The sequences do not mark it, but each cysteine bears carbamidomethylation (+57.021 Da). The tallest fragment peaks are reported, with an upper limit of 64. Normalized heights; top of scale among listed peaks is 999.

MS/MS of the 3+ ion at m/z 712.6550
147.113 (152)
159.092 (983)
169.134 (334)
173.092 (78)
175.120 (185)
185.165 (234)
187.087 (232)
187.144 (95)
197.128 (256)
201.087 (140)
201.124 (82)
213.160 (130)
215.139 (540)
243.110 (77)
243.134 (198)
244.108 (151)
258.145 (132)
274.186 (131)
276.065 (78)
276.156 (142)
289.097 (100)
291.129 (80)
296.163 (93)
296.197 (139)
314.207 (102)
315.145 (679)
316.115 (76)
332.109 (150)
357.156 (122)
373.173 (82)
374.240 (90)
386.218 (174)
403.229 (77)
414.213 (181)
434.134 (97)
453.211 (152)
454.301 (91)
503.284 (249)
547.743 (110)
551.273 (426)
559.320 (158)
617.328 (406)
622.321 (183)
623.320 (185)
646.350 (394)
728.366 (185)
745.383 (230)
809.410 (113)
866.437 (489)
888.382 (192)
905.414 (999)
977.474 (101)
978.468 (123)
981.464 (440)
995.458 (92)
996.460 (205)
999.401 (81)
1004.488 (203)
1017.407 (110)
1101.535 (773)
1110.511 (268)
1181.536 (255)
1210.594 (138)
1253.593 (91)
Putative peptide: AGWVGTDCSTPVCQNGGIEK
Estimated probability: 99%
Next best: none
Chemical formula: C88H138N26O32S2; Monoisotopic mass: 2134.9412 Da; Error: +0.9 ppm; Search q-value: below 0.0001; Observed mass: 2134.943 Da; Order not shown by the fragments: A1-W3, G5-T10, G16-I18
Marked peaks: 147.113 y1 | 159.092 immonium W | 169.134 int. PV-CO | 197.128 int. PV | 215.139 int. IE-CO | 243.110 int. QN | 243.134 int. IE | 244.108 int. GW | 258.145 y2-H2O | 276.065 int. DC | 276.156 y2 | 289.097 int. CQ | 315.145 b3 | 357.156 int. PVC | 373.173 int. VGTD | 386.218 a4 | 414.213 b4 | 434.134 int. GTDC | 453.211 y8(2+) | 503.284 y5 | 551.273 y10(2+) | 617.328 y6 | 745.383 y7 | 888.382 y8-NH3 | 905.414 y8 | 1004.488 y9 | 1017.407 b10-H2O | 1101.535 y10

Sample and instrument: Peptides were produced with trypsin as the protease. Frag. method: HCD.